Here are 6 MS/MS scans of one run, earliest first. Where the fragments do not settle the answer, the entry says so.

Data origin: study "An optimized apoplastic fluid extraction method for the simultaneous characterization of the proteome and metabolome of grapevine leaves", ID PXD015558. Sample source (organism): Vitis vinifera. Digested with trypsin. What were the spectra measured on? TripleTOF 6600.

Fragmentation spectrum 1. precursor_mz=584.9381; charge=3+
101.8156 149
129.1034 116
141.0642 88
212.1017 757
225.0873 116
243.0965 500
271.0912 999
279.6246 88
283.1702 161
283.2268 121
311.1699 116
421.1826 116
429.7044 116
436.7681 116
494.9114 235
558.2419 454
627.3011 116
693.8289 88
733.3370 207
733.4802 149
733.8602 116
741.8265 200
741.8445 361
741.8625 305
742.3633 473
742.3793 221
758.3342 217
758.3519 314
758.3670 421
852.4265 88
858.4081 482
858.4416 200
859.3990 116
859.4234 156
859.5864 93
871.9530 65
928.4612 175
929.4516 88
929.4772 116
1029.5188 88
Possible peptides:
1) (+26.02)-EDPNQNTGISIHNC(+57.02)K (very weak)
Marked peaks: 421.1826 y3, 558.2419 y4, 279.6246 y4(2+), 758.3670 y6, 928.4612 y8, 1029.5188 y9, 741.8625 y13(2+), 494.9114 y13(3+), 271.0912 b2, 129.1034 y1-18, 627.3011 y11-18(2+), 733.3370 y13-17(2+), 243.0965 a2, 742.3633 y13(2+) iso1, 929.4516 y8 iso1, 929.4772 y8 iso1

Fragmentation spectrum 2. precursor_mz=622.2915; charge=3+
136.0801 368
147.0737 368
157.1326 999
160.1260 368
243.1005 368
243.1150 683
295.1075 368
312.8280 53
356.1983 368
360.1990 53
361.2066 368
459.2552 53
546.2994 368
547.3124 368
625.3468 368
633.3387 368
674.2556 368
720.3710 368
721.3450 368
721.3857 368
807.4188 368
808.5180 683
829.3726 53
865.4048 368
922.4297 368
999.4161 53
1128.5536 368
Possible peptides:
1) AINGAIEC(+57.02)NGGSSSSVNAR picked at isotope +1 (weak)
2) AINGAIEC(+57.02)N(+0.98)GGSSSSVNAR (very weak)
3) AIN(+0.98)GAIEC(+57.02)NGGSSSSVNAR (very weak)
The extra dalton could be deamidation or an isotope peak.
Marked peaks under the best match: 360.1990 y3, 459.2552 y4, 546.2994 y5, 633.3387 y6, 720.3710 y7, 807.4188 y8, 356.1983 b4, 829.3726 b8, 157.1326 a2, 547.3124 y5 iso1, 721.3857 y7 iso1

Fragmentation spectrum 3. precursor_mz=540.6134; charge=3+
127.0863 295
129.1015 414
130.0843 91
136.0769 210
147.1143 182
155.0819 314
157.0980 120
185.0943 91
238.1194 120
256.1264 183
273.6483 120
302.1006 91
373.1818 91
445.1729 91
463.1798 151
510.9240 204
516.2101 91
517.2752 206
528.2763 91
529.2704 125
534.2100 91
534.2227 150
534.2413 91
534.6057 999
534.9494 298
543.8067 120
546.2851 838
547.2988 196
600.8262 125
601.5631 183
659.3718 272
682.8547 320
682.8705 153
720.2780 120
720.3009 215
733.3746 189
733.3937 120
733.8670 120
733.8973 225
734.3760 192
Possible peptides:
1) (+26.02)-AGTYDEGLKIPSSQK (strong)
Modified residues: an acetaldehyde adduct on the N-terminus
Marked peaks: 147.1143 y1, 546.2851 y5, 273.6483 y5(2+), 659.3718 y6, 543.8067 y10(2+), 682.8547 y12(2+), 733.3746 y13(2+), 155.0819 b2, 256.1264 b3, 534.2227 b5, 720.2780 b7, 129.1015 y1-18, 130.0843 y1-17, 528.2763 y5-18, 529.2704 y5-17, 238.1194 b3-18, 516.2101 b5-18, 127.0863 a2, 534.6057 precursor-18(3+), 534.9494 precursor-17(3+), 157.0980 int. PS-28, 185.0943 int. PS, 302.1006 int. DEG, 136.0769 Y immonium, 733.8670 y13(2+) iso1, 734.3760 y13(2+) iso2

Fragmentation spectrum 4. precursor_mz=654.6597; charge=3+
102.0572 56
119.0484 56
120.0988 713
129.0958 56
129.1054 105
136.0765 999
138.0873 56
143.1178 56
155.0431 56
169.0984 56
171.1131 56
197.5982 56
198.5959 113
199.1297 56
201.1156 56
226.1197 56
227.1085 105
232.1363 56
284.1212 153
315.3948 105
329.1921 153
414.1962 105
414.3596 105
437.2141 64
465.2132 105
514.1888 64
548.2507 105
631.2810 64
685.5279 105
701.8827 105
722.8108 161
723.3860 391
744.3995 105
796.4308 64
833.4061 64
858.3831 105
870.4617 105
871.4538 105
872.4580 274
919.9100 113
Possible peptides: no confident match

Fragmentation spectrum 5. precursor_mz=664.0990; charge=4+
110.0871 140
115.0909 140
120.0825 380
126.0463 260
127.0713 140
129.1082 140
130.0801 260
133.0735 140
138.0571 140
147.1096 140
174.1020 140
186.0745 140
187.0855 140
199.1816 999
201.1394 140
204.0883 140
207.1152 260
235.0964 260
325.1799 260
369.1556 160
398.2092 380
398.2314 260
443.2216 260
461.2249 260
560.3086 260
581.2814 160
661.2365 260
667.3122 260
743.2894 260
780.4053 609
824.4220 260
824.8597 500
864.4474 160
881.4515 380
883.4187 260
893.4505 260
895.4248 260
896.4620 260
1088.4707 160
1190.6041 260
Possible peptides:
1) LHFPDGILINGRGPN(+0.98)GVSFTVEQGK (weak)
2) LHFPDGILIN(+0.98)GRGPNGVSFTVEQGK (very weak)
Marked peaks under the best match: 147.1096 y1, 461.2249 y4, 560.3086 y5, 895.4248 y8, 824.4220 y16(2+), 398.2092 b3, 667.3122 b6, 780.4053 b7, 893.4505 b8, 130.0801 y1-17, 443.2216 y4-18, 398.2314 int. LING, 120.0825 F immonium, 129.1082 R immonium

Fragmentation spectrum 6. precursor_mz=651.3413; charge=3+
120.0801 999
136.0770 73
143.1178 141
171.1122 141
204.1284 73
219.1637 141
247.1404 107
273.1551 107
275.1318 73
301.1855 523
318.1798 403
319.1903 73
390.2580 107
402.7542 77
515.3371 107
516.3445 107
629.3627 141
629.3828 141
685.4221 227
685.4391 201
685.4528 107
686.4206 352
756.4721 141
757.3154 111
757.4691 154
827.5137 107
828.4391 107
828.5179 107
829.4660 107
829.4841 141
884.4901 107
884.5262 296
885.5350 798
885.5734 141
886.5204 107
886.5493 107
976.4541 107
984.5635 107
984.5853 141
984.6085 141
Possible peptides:
1) (+26.02)-TFSGSVSGINFSLASGLPGK (very weak)
Marked peaks: 204.1284 y2, 301.1855 y3, 629.3627 y7, 829.4841 y9, 275.1318 b2, 976.4541 b10, 247.1404 a2, 120.0801 F immonium